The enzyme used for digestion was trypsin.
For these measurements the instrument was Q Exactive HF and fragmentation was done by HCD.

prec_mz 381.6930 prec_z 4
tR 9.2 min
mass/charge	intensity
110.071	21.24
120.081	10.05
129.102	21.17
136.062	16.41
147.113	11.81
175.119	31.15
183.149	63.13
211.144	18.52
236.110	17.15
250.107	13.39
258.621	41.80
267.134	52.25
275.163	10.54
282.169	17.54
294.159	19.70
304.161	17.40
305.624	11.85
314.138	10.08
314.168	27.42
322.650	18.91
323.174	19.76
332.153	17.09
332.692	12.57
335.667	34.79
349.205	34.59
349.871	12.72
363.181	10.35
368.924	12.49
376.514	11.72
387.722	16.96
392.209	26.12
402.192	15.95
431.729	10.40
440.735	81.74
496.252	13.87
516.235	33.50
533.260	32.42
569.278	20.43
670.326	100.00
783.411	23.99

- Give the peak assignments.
  670.326 -> y(5); 440.735 -> y(7)^2+; 183.149 -> internal-PI-CO; 258.621 -> b(4)^2+; 335.667 -> y(5)^2+; 516.235 -> b(4); 175.119 -> y(1); 392.209 -> y(6)^2+; 783.411 -> y(6); 110.071 -> immonium H; 569.278 -> y(4); 294.159 -> y(7)^3+; 322.650 -> b(5)^2+; 211.144 -> internal-PI; 304.161 -> y(2); 402.192 -> b(3); 496.252 -> y(8)-NH3^2+; 250.107 -> b(4)-NH3^2+; 431.729 -> y(7)-H2O^2+; 314.138 -> b(5)-NH3^2+

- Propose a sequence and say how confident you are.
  {"MRNNQPITQHER": "99%"}

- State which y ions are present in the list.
  y1, y2, y4, y5, y6 and y7.

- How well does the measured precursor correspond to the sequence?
  A theoretical m/z of 381.6928 puts the error at +0.4 ppm.